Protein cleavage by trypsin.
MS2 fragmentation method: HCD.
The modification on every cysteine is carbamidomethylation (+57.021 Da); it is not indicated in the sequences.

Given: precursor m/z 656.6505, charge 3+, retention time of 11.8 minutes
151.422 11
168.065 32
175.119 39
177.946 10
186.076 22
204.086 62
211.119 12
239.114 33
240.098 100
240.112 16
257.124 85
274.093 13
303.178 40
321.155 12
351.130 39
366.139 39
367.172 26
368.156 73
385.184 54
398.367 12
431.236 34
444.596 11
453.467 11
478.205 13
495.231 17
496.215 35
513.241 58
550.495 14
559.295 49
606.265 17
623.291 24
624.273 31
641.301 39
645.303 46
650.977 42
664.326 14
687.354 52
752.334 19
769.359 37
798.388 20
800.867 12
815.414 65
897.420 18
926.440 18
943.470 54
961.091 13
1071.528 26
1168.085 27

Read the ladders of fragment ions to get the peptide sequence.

Since the precursor at m/z 656.6505 has charge 3+, its neutral mass is 1966.930 Da.

y series from the C-terminal end, starting value H2O + H+ (19.018):
y1 175.119: +156.101 = R
y2 303.178: +128.059 = Q
y3 431.236: +128.058 = Q
y4 559.295: +128.059 = Q
y5 687.354: +128.059 = Q
y6 815.414: +128.060 = Q
y7 943.470: +128.056 = Q
y8 1071.528: +128.058 = Q
The whole peptide (MH+) lies 896.41 above the last y ion, matching an unassigned stretch

The b-ion series, read from the N-terminus, with a start of 1.007 (one proton):
b2 257.124: +256.117 = maybe Q + Q
b3 385.184: +128.060 = Q
b4 513.241: +128.057 = Q
b5 641.301: +128.060 = Q
b6 769.359: +128.058 = Q
b7 897.420: +128.061 = Q

That gives [256.117]QQQQQQQQQQQQR; these steps do not settle the rest.

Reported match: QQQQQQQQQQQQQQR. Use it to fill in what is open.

QQ accounts for the 256.117 gap (calc. 256.117).
Calculated mass 1966.932 Da; observed 1966.930 Da.

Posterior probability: 99%
Peak labels: 175.119 (y1) | 239.114 (b2-18) | 240.098 (b2-17) | 257.124 (b2) | 303.178 (y2) | 367.172 (b3-18) | 368.156 (b3-17) | 385.184 (b3) | 431.236 (y3) | 495.231 (b4-18) | 496.215 (b4-17) | 513.241 (b4) | 559.295 (y4) | 623.291 (b5-18) | 624.273 (b5-17) | 641.301 (b5) | 650.977 (parent-17^3+) | 664.326 (y10^2+) | 687.354 (y5) | 752.334 (b6-17) | 769.359 (b6) | 798.388 (y6-17) | 815.414 (y6) | 897.420 (b7) | 926.440 (y7-17) | 943.470 (y7) | 1071.528 (y8)